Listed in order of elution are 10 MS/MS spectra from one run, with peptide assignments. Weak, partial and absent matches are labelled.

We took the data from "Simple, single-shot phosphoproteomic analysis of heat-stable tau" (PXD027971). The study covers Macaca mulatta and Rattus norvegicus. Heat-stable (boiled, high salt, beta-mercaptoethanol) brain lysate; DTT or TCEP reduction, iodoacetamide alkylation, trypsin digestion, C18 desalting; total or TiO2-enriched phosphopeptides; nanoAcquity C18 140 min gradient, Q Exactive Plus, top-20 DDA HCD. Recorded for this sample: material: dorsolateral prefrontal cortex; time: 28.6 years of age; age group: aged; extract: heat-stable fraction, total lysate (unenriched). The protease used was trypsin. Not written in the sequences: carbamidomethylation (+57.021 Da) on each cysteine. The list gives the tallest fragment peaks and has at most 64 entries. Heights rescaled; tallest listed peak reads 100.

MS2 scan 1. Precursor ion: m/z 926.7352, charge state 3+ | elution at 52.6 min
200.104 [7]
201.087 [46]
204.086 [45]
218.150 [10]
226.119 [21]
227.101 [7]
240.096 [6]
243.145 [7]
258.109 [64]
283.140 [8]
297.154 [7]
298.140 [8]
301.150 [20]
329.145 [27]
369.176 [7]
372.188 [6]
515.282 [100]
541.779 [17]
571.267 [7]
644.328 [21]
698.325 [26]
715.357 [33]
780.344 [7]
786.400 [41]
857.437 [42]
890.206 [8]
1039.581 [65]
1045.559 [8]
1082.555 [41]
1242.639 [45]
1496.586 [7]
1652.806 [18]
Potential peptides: {"AEGAATEEEGT[Phospho]PKESEPQAAAEPAEAK": "tentative, 55%", "AEGAAT[Phospho]EEEGTPKESEPQAAAEPAEAK": "doubtful, 25%", "AEGAATEEEGTPKES[Phospho]EPQAAAEPAEAK": "doubtful, 10%"}
Assignments (first sequence):
200.104 [7] int(QA)
201.087 [46] b2
204.086 [45] none
218.150 [10] y2
226.119 [21] int(PQ)
227.101 [7] int(EP)
240.096 [6] b3-H2O
243.145 [7] none
258.109 [64] b3
283.140 [8] none
297.154 [7] int(PQA)
298.140 [8] int(AEP)
301.150 [20] a4
329.145 [27] b4
369.176 [7] int(AAEP)
372.188 [6] none
515.282 [100] y5
541.779 [17] y11 2+
571.267 [7] none
644.328 [21] y6
698.325 [26] y7-NH3
715.357 [33] y7
780.344 [7] none
786.400 [41] y8
857.437 [42] y9
890.206 [8] none
1039.581 [65] none
1045.559 [8] none
1082.555 [41] y11
1242.639 [45] none
1496.586 [7] none
1652.806 [18] y16

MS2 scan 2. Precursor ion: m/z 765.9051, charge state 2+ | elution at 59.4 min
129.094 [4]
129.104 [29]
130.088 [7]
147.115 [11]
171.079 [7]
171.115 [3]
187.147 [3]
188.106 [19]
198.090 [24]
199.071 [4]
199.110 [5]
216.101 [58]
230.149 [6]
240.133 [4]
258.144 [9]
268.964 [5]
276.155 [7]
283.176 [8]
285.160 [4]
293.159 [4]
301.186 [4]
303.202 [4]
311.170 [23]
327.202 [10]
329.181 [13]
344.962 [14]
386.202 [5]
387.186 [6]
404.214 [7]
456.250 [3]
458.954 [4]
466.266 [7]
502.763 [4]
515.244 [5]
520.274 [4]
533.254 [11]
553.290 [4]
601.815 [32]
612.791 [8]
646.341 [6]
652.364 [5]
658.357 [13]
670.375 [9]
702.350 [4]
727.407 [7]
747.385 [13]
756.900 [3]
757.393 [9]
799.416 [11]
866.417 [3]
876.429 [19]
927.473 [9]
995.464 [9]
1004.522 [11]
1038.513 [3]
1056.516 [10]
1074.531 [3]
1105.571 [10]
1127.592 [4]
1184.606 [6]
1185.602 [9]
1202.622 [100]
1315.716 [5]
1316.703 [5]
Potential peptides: {"NTLPTKETIEQEK": "confident, 99%"}
Assignments:
129.094 [4] none
129.104 [29] none
130.088 [7] y1-NH3
147.115 [11] y1
171.079 [7] none
171.115 [3] none
187.147 [3] none
188.106 [19] a2
198.090 [24] b2-H2O
199.071 [4] b2-NH3
199.110 [5] none
216.101 [58] b2
230.149 [6] int(TK)
240.133 [4] none
258.144 [9] y2-H2O
268.964 [5] none
276.155 [7] y2
283.176 [8] none
285.160 [4] none
293.159 [4] none
301.186 [4] a3
303.202 [4] none
311.170 [23] b3-H2O
327.202 [10] int(PTK)
329.181 [13] b3
344.962 [14] none
386.202 [5] y3-H2O
387.186 [6] y3-NH3
404.214 [7] y3
456.250 [3] none
458.954 [4] none
466.266 [7] none
502.763 [4] y8 2+
515.244 [5] y4-H2O
520.274 [4] none
533.254 [11] y4
553.290 [4] y9 2+
601.815 [32] y10 2+
612.791 [8] none
646.341 [6] y5
652.364 [5] none
658.357 [13] y11 2+
670.375 [9] int(PTKETI)
702.350 [4] none
727.407 [7] none
747.385 [13] y6
756.900 [3] precursor-H2O 2+
757.393 [9] precursor-NH3 2+
799.416 [11] none
866.417 [3] none
876.429 [19] y7
927.473 [9] none
995.464 [9] none
1004.522 [11] y8
1038.513 [3] none
1056.516 [10] none
1074.531 [3] none
1105.571 [10] y9
1127.592 [4] b10
1184.606 [6] y10-H2O
1185.602 [9] y10-NH3
1202.622 [100] y10
1315.716 [5] y11
1316.703 [5] none

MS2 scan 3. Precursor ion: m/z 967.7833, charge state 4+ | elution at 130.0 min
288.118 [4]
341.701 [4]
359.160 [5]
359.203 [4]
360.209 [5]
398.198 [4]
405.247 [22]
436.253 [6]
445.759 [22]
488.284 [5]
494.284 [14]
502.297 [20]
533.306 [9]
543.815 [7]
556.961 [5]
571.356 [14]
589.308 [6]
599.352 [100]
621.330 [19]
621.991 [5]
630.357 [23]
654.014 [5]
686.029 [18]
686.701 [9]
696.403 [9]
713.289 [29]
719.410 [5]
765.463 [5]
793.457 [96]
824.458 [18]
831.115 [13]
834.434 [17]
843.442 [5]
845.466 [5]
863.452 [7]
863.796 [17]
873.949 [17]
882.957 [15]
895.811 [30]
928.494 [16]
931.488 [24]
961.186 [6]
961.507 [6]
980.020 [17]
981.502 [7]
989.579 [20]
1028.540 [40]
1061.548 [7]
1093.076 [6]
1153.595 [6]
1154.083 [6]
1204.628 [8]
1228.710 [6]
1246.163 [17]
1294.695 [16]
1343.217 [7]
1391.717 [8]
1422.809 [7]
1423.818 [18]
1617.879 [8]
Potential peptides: {"PVPPPPPPPLPPPPPPLGAPPPPPPSAPPVSTDTSSLRR": "fairly confident, 90%"}
Source protein: WAS/WASL interacting protein family member 3 (WIPF3, A0A1D5RB54)
Assignments:
288.118 [4] none
341.701 [4] none
359.160 [5] none
359.203 [4] none
360.209 [5] y6 2+
398.198 [4] none
405.247 [22] int(PPPL)
436.253 [6] int(PPLGA)
445.759 [22] none
488.284 [5] b5
494.284 [14] none
502.297 [20] int(PPPPL)
533.306 [9] int(PPPLGA)
543.815 [7] none
556.961 [5] none
571.356 [14] none
589.308 [6] none
599.352 [100] int(PPPPPL)
621.330 [19] y18 3+
621.991 [5] none
630.357 [23] none
654.014 [5] none
686.029 [18] y20 3+
686.701 [9] none
696.403 [9] none
713.289 [29] none
719.410 [5] y6
765.463 [5] none
793.457 [96] none
824.458 [18] none
831.115 [13] y25 3+
834.434 [17] y7
843.442 [5] none
845.466 [5] none
863.452 [7] y26 3+
863.796 [17] none
873.949 [17] y17-H2O 2+
882.957 [15] y17 2+
895.811 [30] y27 3+
928.494 [16] none
931.488 [24] y18 2+
961.186 [6] none
961.507 [6] none
980.020 [17] y19 2+
981.502 [7] none
989.579 [20] b10
1028.540 [40] y20 2+
1061.548 [7] none
1093.076 [6] none
1153.595 [6] none
1154.083 [6] none
1204.628 [8] none
1228.710 [6] none
1246.163 [17] y25 2+
1294.695 [16] y26 2+
1343.217 [7] y27 2+
1391.717 [8] none
1422.809 [7] none
1423.818 [18] none
1617.879 [8] none

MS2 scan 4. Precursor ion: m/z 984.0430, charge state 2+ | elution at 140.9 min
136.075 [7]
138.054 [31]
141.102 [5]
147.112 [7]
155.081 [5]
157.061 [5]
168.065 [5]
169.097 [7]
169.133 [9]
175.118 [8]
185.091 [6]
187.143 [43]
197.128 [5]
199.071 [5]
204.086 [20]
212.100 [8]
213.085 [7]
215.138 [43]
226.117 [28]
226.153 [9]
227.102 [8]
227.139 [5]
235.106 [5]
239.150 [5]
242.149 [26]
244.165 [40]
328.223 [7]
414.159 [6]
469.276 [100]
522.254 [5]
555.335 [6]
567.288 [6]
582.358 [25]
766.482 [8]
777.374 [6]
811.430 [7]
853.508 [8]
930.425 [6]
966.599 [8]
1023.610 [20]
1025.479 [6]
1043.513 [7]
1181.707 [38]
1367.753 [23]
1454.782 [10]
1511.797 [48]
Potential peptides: {"TILQGSGEGTGLSALLPQPK": "confident, 99%"}
Assignments:
136.075 [7] none
138.054 [31] none
141.102 [5] none
147.112 [7] y1
155.081 [5] none
157.061 [5] none
168.065 [5] none
169.097 [7] none
169.133 [9] none
175.118 [8] none
185.091 [6] none
187.143 [43] a2
197.128 [5] b2-H2O
199.071 [5] none
204.086 [20] none
212.100 [8] none
213.085 [7] none
215.138 [43] b2
226.117 [28] int(PQ)
226.153 [9] y2-H2O
227.102 [8] none
227.139 [5] y2-NH3
235.106 [5] none
239.150 [5] none
242.149 [26] int(LQ)
244.165 [40] y2
328.223 [7] b3
414.159 [6] none
469.276 [100] y4
522.254 [5] none
555.335 [6] none
567.288 [6] none
582.358 [25] y5
766.482 [8] y7
777.374 [6] none
811.430 [7] y17-H2O 2+
853.508 [8] y8
930.425 [6] none
966.599 [8] y9
1023.610 [20] y10
1025.479 [6] none
1043.513 [7] none
1181.707 [38] none
1367.753 [23] y14
1454.782 [10] y15
1511.797 [48] y16

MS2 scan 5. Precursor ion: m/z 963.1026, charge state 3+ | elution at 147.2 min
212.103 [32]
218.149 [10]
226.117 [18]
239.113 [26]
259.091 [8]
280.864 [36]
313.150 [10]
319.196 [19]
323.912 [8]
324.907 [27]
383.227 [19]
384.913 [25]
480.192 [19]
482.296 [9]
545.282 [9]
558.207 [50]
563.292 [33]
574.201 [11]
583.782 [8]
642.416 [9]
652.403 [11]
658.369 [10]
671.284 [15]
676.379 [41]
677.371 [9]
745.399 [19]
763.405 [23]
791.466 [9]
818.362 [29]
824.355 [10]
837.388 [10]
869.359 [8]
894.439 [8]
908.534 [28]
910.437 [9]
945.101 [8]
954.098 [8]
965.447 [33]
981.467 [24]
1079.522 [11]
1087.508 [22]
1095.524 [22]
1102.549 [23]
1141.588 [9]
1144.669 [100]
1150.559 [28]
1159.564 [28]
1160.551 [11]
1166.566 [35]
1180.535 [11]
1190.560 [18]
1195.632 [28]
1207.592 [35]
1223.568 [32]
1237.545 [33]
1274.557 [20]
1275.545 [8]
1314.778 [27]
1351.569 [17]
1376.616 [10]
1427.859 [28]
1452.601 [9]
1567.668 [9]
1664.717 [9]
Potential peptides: {"HTGPGILSM[Oxidation]ANAGPNTNGS[Phospho]QFFICTAK": "leaning, 70%", "HTGPGILSM[Oxidation]ANAGPNT[Phospho]NGSQFFICTAK": "doubtful, 20%"}
Assignments (first sequence):
212.103 [32] int(GPG)
218.149 [10] y2
226.117 [18] int(AGP)
239.113 [26] b2
259.091 [8] none
280.864 [36] none
313.150 [10] int(PNT)
319.196 [19] y3
323.912 [8] none
324.907 [27] none
383.227 [19] none
384.913 [25] none
480.192 [19] none
482.296 [9] none
545.282 [9] b6-H2O
558.207 [50] none
563.292 [33] b6
574.201 [11] none
583.782 [8] b12 2+
642.416 [9] none
652.403 [11] none
658.369 [10] b7-H2O
671.284 [15] none
676.379 [41] b7
677.371 [9] none
745.399 [19] b8-H2O
763.405 [23] b8
791.466 [9] none
818.362 [29] none
824.355 [10] y14-NH3 2+
837.388 [10] none
869.359 [8] none
894.439 [8] none
908.534 [28] none
910.437 [9] b9
945.101 [8] none
954.098 [8] none
965.447 [33] none
981.467 [24] b10
1079.522 [11] none
1087.508 [22] none
1095.524 [22] b11
1102.549 [23] none
1141.588 [9] none
1144.669 [100] none
1150.559 [28] none
1159.564 [28] none
1160.551 [11] none
1166.566 [35] b12
1180.535 [11] none
1190.560 [18] none
1195.632 [28] none
1207.592 [35] none
1223.568 [32] b13
1237.545 [33] none
1274.557 [20] none
1275.545 [8] none
1314.778 [27] none
1351.569 [17] none
1376.616 [10] none
1427.859 [28] none
1452.601 [9] none
1567.668 [9] y13
1664.717 [9] y14

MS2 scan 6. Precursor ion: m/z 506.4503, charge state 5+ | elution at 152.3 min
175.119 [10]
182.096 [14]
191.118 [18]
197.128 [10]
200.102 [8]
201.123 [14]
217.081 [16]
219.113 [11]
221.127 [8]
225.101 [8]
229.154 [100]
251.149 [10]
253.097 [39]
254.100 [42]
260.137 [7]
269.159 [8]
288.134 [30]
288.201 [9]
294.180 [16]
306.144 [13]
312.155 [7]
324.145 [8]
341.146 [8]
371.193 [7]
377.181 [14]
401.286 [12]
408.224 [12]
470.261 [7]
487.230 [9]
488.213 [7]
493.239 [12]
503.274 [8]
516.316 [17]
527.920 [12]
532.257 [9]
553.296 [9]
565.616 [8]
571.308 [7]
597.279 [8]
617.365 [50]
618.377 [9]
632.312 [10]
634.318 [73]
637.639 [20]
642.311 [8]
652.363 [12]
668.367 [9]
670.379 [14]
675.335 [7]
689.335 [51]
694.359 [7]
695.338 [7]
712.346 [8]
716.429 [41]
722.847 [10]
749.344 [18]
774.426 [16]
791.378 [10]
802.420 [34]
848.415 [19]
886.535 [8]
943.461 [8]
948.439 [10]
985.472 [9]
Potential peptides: {"GTFAALSELHCDKLHVDPENFK": "fairly confident, 90%"}
Source protein: Hemoglobin subunit beta (HBB, P02070)
Assignments:
175.119 [10] none
182.096 [14] none
191.118 [18] none
197.128 [10] none
200.102 [8] none
201.123 [14] none
217.081 [16] none
219.113 [11] none
221.127 [8] none
225.101 [8] none
229.154 [100] none
251.149 [10] none
253.097 [39] none
254.100 [42] none
260.137 [7] none
269.159 [8] none
288.134 [30] b3-H2O
288.201 [9] none
294.180 [16] y2
306.144 [13] b3
312.155 [7] int(VDP)
324.145 [8] none
341.146 [8] int(PEN)
371.193 [7] none
377.181 [14] b4
401.286 [12] none
408.224 [12] y3
470.261 [7] none
487.230 [9] none
488.213 [7] int(PENF)
493.239 [12] y8 2+
503.274 [8] none
516.316 [17] none
527.920 [12] none
532.257 [9] none
553.296 [9] none
565.616 [8] none
571.308 [7] none
597.279 [8] none
617.365 [50] none
618.377 [9] none
632.312 [10] b17 3+
634.318 [73] y5
637.639 [20] none
642.311 [8] none
652.363 [12] none
668.367 [9] none
670.379 [14] none
675.335 [7] none
689.335 [51] none
694.359 [7] none
695.338 [7] none
712.346 [8] none
716.429 [41] none
722.847 [10] none
749.344 [18] y6
774.426 [16] none
791.378 [10] none
802.420 [34] none
848.415 [19] y7
886.535 [8] none
943.461 [8] none
948.439 [10] none
985.472 [9] y8

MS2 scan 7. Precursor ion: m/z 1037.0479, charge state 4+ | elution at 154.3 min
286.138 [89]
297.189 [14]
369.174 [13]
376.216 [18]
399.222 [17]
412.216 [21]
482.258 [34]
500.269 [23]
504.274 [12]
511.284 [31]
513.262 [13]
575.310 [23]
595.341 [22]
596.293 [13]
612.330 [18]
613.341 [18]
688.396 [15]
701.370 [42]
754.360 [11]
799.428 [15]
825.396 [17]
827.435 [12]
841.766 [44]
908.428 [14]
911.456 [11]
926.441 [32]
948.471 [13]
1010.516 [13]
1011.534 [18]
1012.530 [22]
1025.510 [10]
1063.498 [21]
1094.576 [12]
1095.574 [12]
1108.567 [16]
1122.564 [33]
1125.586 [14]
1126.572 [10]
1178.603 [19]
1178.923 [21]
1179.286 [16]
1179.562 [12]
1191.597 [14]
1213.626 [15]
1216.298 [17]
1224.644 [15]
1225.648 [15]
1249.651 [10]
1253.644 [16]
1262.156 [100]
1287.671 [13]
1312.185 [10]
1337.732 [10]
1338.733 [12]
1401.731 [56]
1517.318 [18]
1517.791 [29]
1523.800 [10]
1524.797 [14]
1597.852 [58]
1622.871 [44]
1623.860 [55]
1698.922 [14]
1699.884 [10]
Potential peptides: {"DGILTLANNVTPAKDVPPLSETEATPVPIKDMEIAQTQK": "confident, 99%"}
Assignments:
286.138 [89] b3
297.189 [14] int(PAK)
369.174 [13] none
376.216 [18] y3
399.222 [17] b4
412.216 [21] int(NVTP)
482.258 [34] b5-H2O
500.269 [23] b5
504.274 [12] y4
511.284 [31] int(PAKDV)
513.262 [13] none
575.310 [23] y5
595.341 [22] b6-H2O
596.293 [13] y10 2+
612.330 [18] none
613.341 [18] b6
688.396 [15] y6
701.370 [42] y12 2+
754.360 [11] none
799.428 [15] y14 2+
825.396 [17] none
827.435 [12] none
841.766 [44] y23 3+
908.428 [14] none
911.456 [11] none
926.441 [32] none
948.471 [13] y8
1010.516 [13] none
1011.534 [18] b10
1012.530 [22] b10 isotope
1025.510 [10] none
1063.498 [21] y9
1094.576 [12] b11-H2O
1095.574 [12] b11-NH3
1108.567 [16] y20 2+
1122.564 [33] none
1125.586 [14] none
1126.572 [10] none
1178.603 [19] none
1178.923 [21] none
1179.286 [16] none
1179.562 [12] none
1191.597 [14] y10
1213.626 [15] y22 2+
1216.298 [17] none
1224.644 [15] none
1225.648 [15] none
1249.651 [10] y35 3+
1253.644 [16] y23-NH3 2+
1262.156 [100] y23 2+
1287.671 [13] y11-NH3
1312.185 [10] none
1337.732 [10] none
1338.733 [12] none
1401.731 [56] y12
1517.318 [18] none
1517.791 [29] none
1523.800 [10] b15
1524.797 [14] b15 isotope
1597.852 [58] y14
1622.871 [44] b16
1623.860 [55] b16 isotope
1698.922 [14] y15
1699.884 [10] none

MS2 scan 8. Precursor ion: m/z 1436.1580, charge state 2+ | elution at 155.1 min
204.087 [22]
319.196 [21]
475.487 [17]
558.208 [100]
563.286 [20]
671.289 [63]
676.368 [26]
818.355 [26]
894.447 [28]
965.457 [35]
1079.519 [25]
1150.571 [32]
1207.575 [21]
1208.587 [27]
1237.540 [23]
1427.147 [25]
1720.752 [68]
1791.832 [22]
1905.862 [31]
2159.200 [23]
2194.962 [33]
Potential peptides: {"HTGPGILSMANAGPNTNGS[Phospho]QFFICTAK": "tentative, 50%", "HTGPGILSMANAGPNT[Phospho]NGSQFFICTAK": "doubtful, 25%", "HTGPGILSMANAGPNTNGSQFFICT[Phospho]AK": "doubtful, 15%"}
Assignments (first sequence):
204.087 [22] none
319.196 [21] y3
475.487 [17] none
558.208 [100] none
563.286 [20] b6
671.289 [63] none
676.368 [26] b7
818.355 [26] none
894.447 [28] b9
965.457 [35] none
1079.519 [25] b11
1150.571 [32] b12
1207.575 [21] b13
1208.587 [27] b13 isotope
1237.540 [23] none
1427.147 [25] precursor-H2O 2+
1720.752 [68] none
1791.832 [22] none
1905.862 [31] none
2159.200 [23] none
2194.962 [33] none

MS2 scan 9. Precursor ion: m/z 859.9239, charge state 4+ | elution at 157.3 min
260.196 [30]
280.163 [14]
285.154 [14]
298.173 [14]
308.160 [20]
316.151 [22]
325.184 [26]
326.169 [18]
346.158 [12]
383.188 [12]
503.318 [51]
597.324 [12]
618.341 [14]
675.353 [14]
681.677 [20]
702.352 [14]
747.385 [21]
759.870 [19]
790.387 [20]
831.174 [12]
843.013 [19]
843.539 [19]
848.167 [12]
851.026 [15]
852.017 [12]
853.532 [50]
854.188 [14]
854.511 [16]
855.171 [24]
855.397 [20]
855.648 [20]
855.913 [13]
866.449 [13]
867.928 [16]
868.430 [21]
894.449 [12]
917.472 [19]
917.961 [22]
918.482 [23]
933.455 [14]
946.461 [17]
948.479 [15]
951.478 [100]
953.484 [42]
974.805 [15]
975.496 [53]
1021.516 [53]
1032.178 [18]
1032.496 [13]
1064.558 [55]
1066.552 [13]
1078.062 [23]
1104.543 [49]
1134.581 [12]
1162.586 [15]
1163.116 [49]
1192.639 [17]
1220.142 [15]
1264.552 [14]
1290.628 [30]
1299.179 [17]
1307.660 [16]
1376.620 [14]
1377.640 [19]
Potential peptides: {"QTIGNS[Phospho]CGTIGLIHAVANNQDKLGFEDGSVLK": "leaning, 80%", "QTIGNSCGT[Phospho]IGLIHAVANNQDKLGFEDGSVLK": "doubtful, 15%"}
Assignments (first sequence):
260.196 [30] y2
280.163 [14] none
285.154 [14] int(IGN)
298.173 [14] none
308.160 [20] none
316.151 [22] none
325.184 [26] b3-H2O
326.169 [18] b3-NH3
346.158 [12] none
383.188 [12] b4-NH3
503.318 [51] y5
597.324 [12] none
618.341 [14] y6
675.353 [14] none
681.677 [20] none
702.352 [14] none
747.385 [21] y7
759.870 [19] none
790.387 [20] none
831.174 [12] none
843.013 [19] none
843.539 [19] none
848.167 [12] none
851.026 [15] none
852.017 [12] none
853.532 [50] none
854.188 [14] none
854.511 [16] none
855.171 [24] none
855.397 [20] none
855.648 [20] precursor-NH3 4+
855.913 [13] none
866.449 [13] none
867.928 [16] y16 2+
868.430 [21] y16 2+ isotope
894.449 [12] y8
917.472 [19] y17 2+
917.961 [22] none
918.482 [23] none
933.455 [14] y9-H2O
946.461 [17] none
948.479 [15] none
951.478 [100] y9
953.484 [42] none
974.805 [15] none
975.496 [53] none
1021.516 [53] y19 2+
1032.178 [18] y29 3+
1032.496 [13] none
1064.558 [55] y10
1066.552 [13] none
1078.062 [23] y20 2+
1104.543 [49] none
1134.581 [12] y21 2+
1162.586 [15] none
1163.116 [49] y22 2+
1192.639 [17] y11
1220.142 [15] none
1264.552 [14] b12-H2O
1290.628 [30] none
1299.179 [17] none
1307.660 [16] y12
1376.620 [14] none
1377.640 [19] b13-H2O

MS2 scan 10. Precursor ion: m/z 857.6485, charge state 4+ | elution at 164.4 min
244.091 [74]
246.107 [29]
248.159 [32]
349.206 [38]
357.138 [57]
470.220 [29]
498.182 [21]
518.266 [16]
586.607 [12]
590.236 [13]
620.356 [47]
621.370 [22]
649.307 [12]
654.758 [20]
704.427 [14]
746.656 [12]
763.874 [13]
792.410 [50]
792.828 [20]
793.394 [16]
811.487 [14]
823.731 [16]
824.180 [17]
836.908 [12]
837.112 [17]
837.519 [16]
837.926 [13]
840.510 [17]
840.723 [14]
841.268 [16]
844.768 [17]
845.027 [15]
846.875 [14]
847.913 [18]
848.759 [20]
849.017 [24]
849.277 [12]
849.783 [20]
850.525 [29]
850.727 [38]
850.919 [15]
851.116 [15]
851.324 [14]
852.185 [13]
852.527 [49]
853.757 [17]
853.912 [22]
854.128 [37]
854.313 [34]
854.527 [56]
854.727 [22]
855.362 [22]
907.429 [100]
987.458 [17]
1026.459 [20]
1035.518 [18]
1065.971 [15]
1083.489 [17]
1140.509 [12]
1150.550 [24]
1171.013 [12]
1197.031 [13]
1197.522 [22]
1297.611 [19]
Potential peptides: {"ADQLT[Phospho]EEQIAEFKEAFSLFDKDGDGTITTK": "leaning, 75%", "ADQLTEEQIAEFKEAFS[Phospho]LFDKDGDGTITTK": "doubtful, 15%"}
Assignments (first sequence):
244.091 [74] none
246.107 [29] none
248.159 [32] y2
349.206 [38] y3
357.138 [57] none
470.220 [29] none
498.182 [21] none
518.266 [16] y10 2+
586.607 [12] none
590.236 [13] none
620.356 [47] y6
621.370 [22] none
649.307 [12] y12 2+
654.758 [20] none
704.427 [14] none
746.656 [12] none
763.874 [13] none
792.410 [50] y8
792.828 [20] none
793.394 [16] none
811.487 [14] none
823.731 [16] none
824.180 [17] none
836.908 [12] none
837.112 [17] none
837.519 [16] none
837.926 [13] none
840.510 [17] none
840.723 [14] none
841.268 [16] none
844.768 [17] none
845.027 [15] none
846.875 [14] none
847.913 [18] none
848.759 [20] none
849.017 [24] none
849.277 [12] none
849.783 [20] none
850.525 [29] none
850.727 [38] none
850.919 [15] none
851.116 [15] none
851.324 [14] none
852.185 [13] none
852.527 [49] none
853.757 [17] none
853.912 [22] none
854.128 [37] none
854.313 [34] none
854.527 [56] none
854.727 [22] none
855.362 [22] none
907.429 [100] y9
987.458 [17] none
1026.459 [20] none
1035.518 [18] y10
1065.971 [15] b18 2+
1083.489 [17] none
1140.509 [12] none
1150.550 [24] y11
1171.013 [12] none
1197.031 [13] b20 2+
1197.522 [22] none
1297.611 [19] y12